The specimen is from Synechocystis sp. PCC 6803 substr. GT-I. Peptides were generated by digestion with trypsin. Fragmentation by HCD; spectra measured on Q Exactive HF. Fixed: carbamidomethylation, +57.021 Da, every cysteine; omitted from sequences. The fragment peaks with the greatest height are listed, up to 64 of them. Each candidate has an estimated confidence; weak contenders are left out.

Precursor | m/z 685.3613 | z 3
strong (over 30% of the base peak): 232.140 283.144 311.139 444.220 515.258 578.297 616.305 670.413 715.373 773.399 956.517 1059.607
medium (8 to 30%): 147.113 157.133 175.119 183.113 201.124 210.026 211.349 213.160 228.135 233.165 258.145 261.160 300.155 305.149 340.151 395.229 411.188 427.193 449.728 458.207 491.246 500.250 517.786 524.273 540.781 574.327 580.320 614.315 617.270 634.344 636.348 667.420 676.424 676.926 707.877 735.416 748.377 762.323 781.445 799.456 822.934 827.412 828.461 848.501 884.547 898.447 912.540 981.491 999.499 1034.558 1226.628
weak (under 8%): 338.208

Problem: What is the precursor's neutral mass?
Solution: 2053.062 Da, i.e. (m/z − 1.00728) × 3.

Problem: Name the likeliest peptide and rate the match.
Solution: M[+15.9949]PPQFPLATVGALVTAPDGR 0.99

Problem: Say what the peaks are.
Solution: 616.305 = y6, 715.373 = y7, 232.140 = y2, 956.517 = y10, 444.220 = y4, 515.258 = y5, 1226.628 = b12, 999.499 = b9, 981.491 = b9-H2O, 898.447 = b8, 828.461 = y8, 636.348 = y19+++, 258.145 = int. TVG, 617.270 = b5, 827.412 = b7, 228.135 = int. VGA, 175.119 = y1, 427.193 = y4-NH3